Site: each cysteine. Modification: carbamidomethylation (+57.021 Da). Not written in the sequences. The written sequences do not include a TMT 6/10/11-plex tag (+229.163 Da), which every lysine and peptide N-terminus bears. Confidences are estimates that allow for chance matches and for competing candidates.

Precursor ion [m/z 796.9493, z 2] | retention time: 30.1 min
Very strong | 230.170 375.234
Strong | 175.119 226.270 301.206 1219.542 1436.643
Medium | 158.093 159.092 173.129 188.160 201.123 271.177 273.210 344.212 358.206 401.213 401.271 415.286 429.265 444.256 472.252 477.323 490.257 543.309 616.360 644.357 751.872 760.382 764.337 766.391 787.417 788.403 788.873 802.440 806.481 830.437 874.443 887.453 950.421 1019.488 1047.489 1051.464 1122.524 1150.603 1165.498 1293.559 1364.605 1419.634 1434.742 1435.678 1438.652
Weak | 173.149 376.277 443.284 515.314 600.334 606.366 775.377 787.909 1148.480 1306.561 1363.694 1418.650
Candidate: NVSQESLETK (0.90)
Chemical formula: C62[13C]8H119N15[15N]2O24; Mass error: +1.1 ppm; Bond coverage: 7 of 9; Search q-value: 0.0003; Protein: Telomere-associated protein RIF1 (RIF1, Q5UIP0); Organism: Homo sapiens; Measured neutral mass: 1591.884 Da
Ion assignments: 230.170 [tag ion]; 344.212 [b1]; 477.323 [y2]; 787.417 [b5]; 1150.603 [y8]; 806.481 [y5]; 415.286 [a2]; 874.443 [b6]; 606.366 [y3]; 376.277 [y1]; 443.284 [b2]

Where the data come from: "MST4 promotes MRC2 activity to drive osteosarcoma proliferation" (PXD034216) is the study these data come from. Material from Homo sapiens was analysed. Conditions of this sample: strain: SaOS-2; material: osteosarcoma cells; tmt mix: MST4 overexpression and empty vector control, three replicates each. Digestion: trypsin. Mass spectrometer Orbitrap Fusion, fragmentation HCD.